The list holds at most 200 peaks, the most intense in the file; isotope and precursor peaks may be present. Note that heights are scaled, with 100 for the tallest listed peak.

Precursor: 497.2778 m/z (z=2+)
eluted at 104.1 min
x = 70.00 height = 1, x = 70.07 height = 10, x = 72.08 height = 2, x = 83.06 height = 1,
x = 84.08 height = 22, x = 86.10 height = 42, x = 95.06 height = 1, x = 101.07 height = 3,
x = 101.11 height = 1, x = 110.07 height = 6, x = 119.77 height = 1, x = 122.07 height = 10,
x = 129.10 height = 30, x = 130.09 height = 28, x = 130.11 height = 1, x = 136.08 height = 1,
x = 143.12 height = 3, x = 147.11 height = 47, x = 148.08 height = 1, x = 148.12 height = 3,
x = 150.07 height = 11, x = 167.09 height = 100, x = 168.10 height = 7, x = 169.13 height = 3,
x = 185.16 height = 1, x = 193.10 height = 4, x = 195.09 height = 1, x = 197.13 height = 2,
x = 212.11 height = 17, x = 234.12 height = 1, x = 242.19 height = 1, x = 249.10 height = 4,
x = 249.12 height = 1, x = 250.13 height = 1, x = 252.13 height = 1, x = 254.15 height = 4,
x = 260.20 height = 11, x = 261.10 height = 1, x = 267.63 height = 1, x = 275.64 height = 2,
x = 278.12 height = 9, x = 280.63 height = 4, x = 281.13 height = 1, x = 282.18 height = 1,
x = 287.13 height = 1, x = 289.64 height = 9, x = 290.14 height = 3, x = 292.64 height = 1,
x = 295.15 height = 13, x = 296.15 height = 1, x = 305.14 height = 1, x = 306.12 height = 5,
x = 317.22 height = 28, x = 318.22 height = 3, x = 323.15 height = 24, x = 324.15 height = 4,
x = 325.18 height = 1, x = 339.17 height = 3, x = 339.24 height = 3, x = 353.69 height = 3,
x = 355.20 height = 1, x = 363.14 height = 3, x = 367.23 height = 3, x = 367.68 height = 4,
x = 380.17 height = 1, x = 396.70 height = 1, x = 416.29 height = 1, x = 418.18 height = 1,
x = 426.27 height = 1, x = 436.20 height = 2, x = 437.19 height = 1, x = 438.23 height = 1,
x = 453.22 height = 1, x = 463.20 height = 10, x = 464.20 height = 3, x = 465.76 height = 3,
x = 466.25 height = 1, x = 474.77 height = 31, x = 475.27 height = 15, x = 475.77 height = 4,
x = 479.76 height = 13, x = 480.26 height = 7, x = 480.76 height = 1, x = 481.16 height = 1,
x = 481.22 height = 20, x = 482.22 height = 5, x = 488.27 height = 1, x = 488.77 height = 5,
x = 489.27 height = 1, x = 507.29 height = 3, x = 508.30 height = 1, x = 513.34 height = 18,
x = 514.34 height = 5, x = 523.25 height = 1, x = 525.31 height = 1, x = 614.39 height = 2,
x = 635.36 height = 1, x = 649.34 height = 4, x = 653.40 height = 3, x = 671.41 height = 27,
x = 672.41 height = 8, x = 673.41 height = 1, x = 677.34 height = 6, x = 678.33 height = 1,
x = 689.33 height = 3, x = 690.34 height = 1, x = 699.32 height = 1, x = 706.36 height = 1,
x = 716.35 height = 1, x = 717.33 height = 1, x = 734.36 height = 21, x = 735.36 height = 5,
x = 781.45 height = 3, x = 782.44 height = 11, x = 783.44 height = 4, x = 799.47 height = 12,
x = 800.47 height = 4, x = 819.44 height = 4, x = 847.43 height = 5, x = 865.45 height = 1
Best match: H(+57.02)QGTPVGLK, probability 55% or (+57.02)-HQGTPVGLK, probability 35%
The peaks do not settle the modification site.
Precursor neutral mass: 992.541 Da
Fragment assignments, taking the likeliest candidate:
70.07 → imm(P)
72.08 → imm(V)
84.08 → imm(K-NH3)
86.10 → imm(L/I)
101.07 → imm(Q)
101.11 → imm(K)
110.07 → imm(H)
129.10 → y1-H2O
130.09 → y1-NH3
130.11 → y1-H2O 13C
147.11 → y1
148.12 → y1 13C
167.09 → a1
168.10 → a1 13C
169.13 → int. PV-CO
197.13 → int. PV
242.19 → y2-H2O
254.15 → int. PVG
260.20 → y2
280.63 → b5-H2O(2+)
281.13 → b5-H2O(2+) 13C
287.13 → int. QGT
289.64 → b5(2+)
290.14 → b5(2+) 13C
295.15 → a2
296.15 → a2 13C
305.14 → b2-H2O
306.12 → b2-NH3
317.22 → y3
318.22 → y3 13C
323.15 → b2
324.15 → b2 13C
339.17 → b6(2+)
355.20 → int. GTPV
363.14 → b3-NH3
367.23 → int. PVGL
367.68 → b7(2+)
380.17 → b3
416.29 → y4
453.22 → a4
463.20 → b4-H2O
464.20 → b4-H2O 13C
481.22 → b4
482.22 → b4 13C
488.27 → precursor-H2O(2+)
488.77 → precursor-NH3(2+)
513.34 → y5
514.34 → y5 13C
614.39 → y6
649.34 → a6
653.40 → y7-H2O
671.41 → y7
672.41 → y7 13C
677.34 → b6
678.33 → b6 13C
706.36 → a7
716.35 → b7-H2O
717.33 → b7-NH3
734.36 → b7
735.36 → b7 13C
781.45 → y8-H2O
782.44 → y8-NH3
783.44 → y8-NH3 13C
799.47 → y8
800.47 → y8 13C
819.44 → a8
847.43 → b8

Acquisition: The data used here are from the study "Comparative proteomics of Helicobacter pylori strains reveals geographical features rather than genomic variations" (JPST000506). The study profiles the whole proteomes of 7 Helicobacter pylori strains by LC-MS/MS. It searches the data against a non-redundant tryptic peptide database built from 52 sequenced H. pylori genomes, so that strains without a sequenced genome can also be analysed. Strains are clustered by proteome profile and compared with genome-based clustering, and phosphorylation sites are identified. Enzymatic digestion was performed using trypsin.